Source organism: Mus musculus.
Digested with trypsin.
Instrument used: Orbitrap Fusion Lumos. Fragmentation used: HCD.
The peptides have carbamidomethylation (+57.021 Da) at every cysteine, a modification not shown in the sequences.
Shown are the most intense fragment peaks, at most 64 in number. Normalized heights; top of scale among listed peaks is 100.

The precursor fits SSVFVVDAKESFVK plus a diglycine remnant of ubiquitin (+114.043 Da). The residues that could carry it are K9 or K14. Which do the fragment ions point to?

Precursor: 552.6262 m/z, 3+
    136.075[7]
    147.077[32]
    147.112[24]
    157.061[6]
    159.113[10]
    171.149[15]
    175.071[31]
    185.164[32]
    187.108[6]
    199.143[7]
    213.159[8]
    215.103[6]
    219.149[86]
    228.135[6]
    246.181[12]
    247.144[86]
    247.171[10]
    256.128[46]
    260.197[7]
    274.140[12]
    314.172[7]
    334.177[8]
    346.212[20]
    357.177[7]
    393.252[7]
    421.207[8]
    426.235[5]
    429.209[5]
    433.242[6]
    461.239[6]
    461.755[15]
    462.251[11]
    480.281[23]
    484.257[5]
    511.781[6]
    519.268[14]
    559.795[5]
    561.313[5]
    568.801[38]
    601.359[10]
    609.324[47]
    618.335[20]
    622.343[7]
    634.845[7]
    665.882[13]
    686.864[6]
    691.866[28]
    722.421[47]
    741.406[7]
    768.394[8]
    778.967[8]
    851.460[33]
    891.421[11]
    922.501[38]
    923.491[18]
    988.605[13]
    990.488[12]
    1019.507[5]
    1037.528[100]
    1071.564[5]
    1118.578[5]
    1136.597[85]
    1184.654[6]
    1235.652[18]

It is K9, and not K14, that fits y1 at 147.112, y2 at 246.181 and y4 at 480.281. K9 carries the modification: SSVFVVDAK(+114.04)ESFVK.

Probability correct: 0.99
Annotated peaks:
- y1 +K, 147.112
- y2 +V, 246.181
- y3 +F, 393.252
- y4 +S, 480.281
- y5 +E, 609.324
- y6 +K(+114.04), 851.460
- y6++, 426.235
- y7 +A, 922.501
- y7++, 461.755
- y8 +D, 1037.528
- y8++, 519.268
- y9 +V, 1136.597
- y9++, 568.801
- y10 +V, 1235.652
- y10++, 618.335
- y11++ +F, 691.866
- y12++ +V, 741.406
- b2 +SS, 175.071
- b3 +V, 274.140
- b4 +F, 421.207
- y8-H2O, 1019.507
- y9-H2O, 1118.578
- y9-H2O++, 559.795
- b2-H2O, 157.061
- b3-H2O, 256.128
- a2, 147.077
- internal SV-CO, 159.113
- internal VV-CO, 171.149
- internal SV, 187.108
- internal VV, 199.143
- internal VD, 215.103
- internal VF-CO, 219.149
- internal VF, 247.144
- internal VVD, 314.172
- internal SVF, 334.177
- internal VFV, 346.212
- internal DAK(+114.04), 429.209
- internal SVFV, 433.242
- internal FVVD, 461.239